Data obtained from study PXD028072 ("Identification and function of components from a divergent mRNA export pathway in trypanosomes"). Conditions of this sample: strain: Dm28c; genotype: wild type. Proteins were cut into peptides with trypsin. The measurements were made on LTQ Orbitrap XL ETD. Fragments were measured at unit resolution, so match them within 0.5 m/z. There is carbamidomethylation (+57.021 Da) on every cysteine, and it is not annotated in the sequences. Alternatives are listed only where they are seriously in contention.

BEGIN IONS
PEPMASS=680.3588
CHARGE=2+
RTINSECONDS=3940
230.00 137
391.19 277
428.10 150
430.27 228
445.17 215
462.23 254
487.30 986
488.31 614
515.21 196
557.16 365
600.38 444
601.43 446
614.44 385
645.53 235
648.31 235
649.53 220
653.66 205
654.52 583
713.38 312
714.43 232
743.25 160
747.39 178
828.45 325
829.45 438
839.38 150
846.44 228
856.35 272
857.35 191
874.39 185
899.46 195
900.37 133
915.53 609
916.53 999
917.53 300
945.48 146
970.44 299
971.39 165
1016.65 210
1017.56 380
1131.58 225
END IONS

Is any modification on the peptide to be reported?
No, there is none to report.

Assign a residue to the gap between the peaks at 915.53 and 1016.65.
The peaks are 101.12 apart, matching threonine (T) with residue mass 101.05.

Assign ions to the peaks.
430.27 [y4], 487.30 [y5], 600.38 [y6], 713.38 [y7], 828.45 [y8], 915.53 [y9], 1016.65 [y10], 230.00 [b2], 445.17 [b4], 428.10 [b4-17], 515.21 [b5-17], 743.25 [b7-17], 856.35 [b8-17], 970.44 [b10-17], 857.35 [b8-17 13C], 971.39 [b10-17 13C]

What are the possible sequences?
DNNTSDLLGGLLK - confident